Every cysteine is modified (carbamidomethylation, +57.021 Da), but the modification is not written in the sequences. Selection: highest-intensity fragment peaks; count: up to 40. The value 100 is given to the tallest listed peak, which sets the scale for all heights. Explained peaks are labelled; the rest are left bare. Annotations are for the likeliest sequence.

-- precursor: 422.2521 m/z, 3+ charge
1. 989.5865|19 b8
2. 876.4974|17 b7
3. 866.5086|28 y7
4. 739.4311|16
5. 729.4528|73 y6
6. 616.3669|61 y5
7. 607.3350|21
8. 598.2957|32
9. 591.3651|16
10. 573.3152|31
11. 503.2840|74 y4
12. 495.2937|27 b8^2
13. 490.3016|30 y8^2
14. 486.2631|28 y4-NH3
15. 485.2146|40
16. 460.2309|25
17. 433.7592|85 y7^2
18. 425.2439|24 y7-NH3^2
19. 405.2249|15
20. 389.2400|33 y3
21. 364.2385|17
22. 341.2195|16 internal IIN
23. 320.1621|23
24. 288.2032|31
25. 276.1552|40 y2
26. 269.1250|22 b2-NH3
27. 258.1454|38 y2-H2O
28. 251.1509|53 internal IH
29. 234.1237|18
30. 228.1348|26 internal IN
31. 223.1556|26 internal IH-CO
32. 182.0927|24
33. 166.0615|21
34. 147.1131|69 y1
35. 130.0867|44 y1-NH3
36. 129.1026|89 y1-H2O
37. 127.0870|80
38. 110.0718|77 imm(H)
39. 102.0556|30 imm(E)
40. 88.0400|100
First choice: NK(carb)IHIINLEK, probability 80%; else (carb)-NKIHIINLEK, probability 5%
Neutral mass: 1263.734 Da

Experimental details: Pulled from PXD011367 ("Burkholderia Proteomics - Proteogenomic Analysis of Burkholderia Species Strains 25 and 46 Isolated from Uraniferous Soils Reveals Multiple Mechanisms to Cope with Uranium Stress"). The sample under study is from Burkholderia sp. H5.7(2011). Experimental condition: strain: SRS-46; genome: SAMN08567954; material: cells; treatment: untreated (no uranium); dose: 0 µM uranium; time: 1 day; medium: 4 M medium with 0.04% yeast extract. The digest was prepared with trypsin. The measurements were made on Q Exactive.